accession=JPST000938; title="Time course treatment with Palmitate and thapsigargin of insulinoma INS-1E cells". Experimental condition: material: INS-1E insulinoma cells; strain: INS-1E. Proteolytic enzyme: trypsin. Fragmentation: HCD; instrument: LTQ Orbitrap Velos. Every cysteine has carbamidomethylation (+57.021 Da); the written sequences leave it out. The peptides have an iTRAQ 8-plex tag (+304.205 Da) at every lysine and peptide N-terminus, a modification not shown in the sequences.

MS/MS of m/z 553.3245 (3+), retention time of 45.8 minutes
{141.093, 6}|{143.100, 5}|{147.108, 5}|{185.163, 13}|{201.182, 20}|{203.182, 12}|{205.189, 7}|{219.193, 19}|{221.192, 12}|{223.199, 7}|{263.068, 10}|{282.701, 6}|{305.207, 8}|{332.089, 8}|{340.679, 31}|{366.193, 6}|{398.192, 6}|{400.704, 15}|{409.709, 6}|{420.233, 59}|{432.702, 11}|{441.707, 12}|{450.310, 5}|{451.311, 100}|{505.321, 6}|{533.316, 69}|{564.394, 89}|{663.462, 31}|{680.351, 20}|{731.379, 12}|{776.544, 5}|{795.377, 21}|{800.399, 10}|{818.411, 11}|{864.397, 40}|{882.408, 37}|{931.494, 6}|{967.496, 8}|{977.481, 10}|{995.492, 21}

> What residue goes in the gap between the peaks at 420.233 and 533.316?
The two peaks differ by 113.083; this matches leucine or isoleucine (L/I), residue mass 113.084.

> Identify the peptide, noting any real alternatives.
DIM[Oxidation]DSLVLK - confident, 99%

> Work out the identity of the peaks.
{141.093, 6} [?]|{143.100, 5} [?]|{147.108, 5} [?]|{185.163, 13} [?]|{201.182, 20} [?]|{203.182, 12} [?]|{205.189, 7} [?]|{219.193, 19} [?]|{221.192, 12} [?]|{223.199, 7} [?]|{263.068, 10} [internal M[Oxidation]D]|{282.701, 6} [y_2++]|{305.207, 8} [cleaved tag]|{332.089, 8} [?]|{340.679, 31} [?]|{366.193, 6} [?]|{398.192, 6} [?]|{400.704, 15} [?]|{409.709, 6} [?]|{420.233, 59} [b_1]|{432.702, 11} [?]|{441.707, 12} [?]|{450.310, 5} [?]|{451.311, 100} [y_1]|{505.321, 6} [a_2]|{533.316, 69} [b_2]|{564.394, 89} [y_2]|{663.462, 31} [y_3]|{680.351, 20} [b_3]|{731.379, 12} [b_4-CH4SO]|{776.544, 5} [y_4]|{795.377, 21} [b_4]|{800.399, 10} [?]|{818.411, 11} [b_5-CH4SO]|{864.397, 40} [b_5-H2O]|{882.408, 37} [b_5]|{931.494, 6} [b_6-CH4SO]|{967.496, 8} [a_6]|{977.481, 10} [b_6-H2O]|{995.492, 21} [b_6]

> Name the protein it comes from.
Leucine rich repeat containing 47 (Lrrc47, F1LT49, Rattus norvegicus), residues 513 to 521.

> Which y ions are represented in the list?
y1, y2, y3 and y4.

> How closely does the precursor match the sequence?
Calculated m/z: 553.3267; error: -3.9 ppm.